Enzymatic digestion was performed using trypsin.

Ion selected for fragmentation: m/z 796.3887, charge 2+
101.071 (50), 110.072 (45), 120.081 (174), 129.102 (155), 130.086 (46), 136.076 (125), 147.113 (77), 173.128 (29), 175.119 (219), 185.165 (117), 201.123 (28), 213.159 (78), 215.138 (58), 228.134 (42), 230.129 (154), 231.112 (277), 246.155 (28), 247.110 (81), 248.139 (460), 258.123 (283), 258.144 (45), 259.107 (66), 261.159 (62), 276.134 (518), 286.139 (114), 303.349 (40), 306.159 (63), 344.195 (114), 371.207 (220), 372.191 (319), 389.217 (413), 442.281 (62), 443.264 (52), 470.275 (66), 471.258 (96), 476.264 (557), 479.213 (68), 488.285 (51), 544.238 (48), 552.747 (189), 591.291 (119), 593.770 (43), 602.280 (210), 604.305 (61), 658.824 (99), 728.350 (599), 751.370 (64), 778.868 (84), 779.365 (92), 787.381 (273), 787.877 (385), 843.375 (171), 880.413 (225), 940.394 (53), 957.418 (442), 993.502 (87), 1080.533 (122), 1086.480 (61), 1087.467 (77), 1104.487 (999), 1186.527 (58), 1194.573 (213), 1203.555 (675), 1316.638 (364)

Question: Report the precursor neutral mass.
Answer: 1590.763 Da, i.e. (m/z − 1.00728) × 2.

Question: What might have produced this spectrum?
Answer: QFIVFNDHDGLMR 99%

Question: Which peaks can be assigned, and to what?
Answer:
* 175.119 = y1 +R
* 306.159 = y2 +M
* 476.264 = y4 +GL
* 591.291 = y5 +D
* 728.350 = y6 +H
* 843.375 = y7 +D
* 957.418 = y8 +N
* 479.213 = y8++
* 1104.487 = y9 +F
* 552.747 = y9++
* 1203.555 = y10 +V
* 602.280 = y10++
* 1316.638 = y11 +I
* 658.824 = y11++
* 276.134 = b2 +QF
* 389.217 = b3 +I
* 488.285 = b4 +V
* 940.394 = y8-NH3
* 1086.480 = y9-H2O
* 1087.467 = y9-NH3
* 544.238 = y9-NH3++
* 1186.527 = y10-NH3
* 593.770 = y10-NH3++
* 258.123 = b2-H2O
* 259.107 = b2-NH3
* 371.207 = b3-H2O
* 372.191 = b3-NH3
* 470.275 = b4-H2O
* 471.258 = b4-NH3
* 101.071 = a1
* 248.139 = a2
* 787.381 = precursor-H2O++
* 787.877 = precursor-NH3++
* 185.165 = IV-CO internal
* 213.159 = IV internal
* 261.159 = FI internal
* 286.139 = DGL internal
* 110.072 = imm. H
* 120.081 = imm. F

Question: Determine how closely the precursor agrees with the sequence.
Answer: The error is +1.0 ppm relative to the theoretical m/z of 796.3879.

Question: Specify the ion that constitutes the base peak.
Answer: The identity of the m/z 1104.487 peak is y9: the last 9 residues (FNDHDGLMR), charge 1+.

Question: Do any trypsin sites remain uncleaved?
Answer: None.